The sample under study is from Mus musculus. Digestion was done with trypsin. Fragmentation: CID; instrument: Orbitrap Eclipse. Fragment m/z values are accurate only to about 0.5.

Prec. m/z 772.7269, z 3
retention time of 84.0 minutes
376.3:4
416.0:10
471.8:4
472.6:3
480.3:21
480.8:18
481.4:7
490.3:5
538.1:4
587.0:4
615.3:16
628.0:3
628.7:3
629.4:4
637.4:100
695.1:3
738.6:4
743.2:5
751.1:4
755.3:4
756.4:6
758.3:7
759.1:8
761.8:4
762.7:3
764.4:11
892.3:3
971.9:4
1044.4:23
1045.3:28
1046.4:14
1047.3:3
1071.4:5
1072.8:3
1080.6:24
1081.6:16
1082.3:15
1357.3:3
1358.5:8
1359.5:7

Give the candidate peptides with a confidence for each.
1. [TMT6plex]-GTFC[Carbamidomethyl]SFDTPDEAIRNK[TMT6plex], almost certain

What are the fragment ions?
376.3 (y1), 416.0 (y5++), 480.3 (y6++), 490.3 (y2), 629.4 (y3-NH3), 637.4 (y9++), 764.4 (b5-H2O), 1044.4 (b7)

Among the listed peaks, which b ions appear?
b7.

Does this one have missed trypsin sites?
1 found, after R14.

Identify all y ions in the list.
y1, y2, y5, y6 and y9.

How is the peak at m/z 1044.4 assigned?
mz=1044.4; ion=b7; description=the first 7 residues (GTFCSFD), charge 1+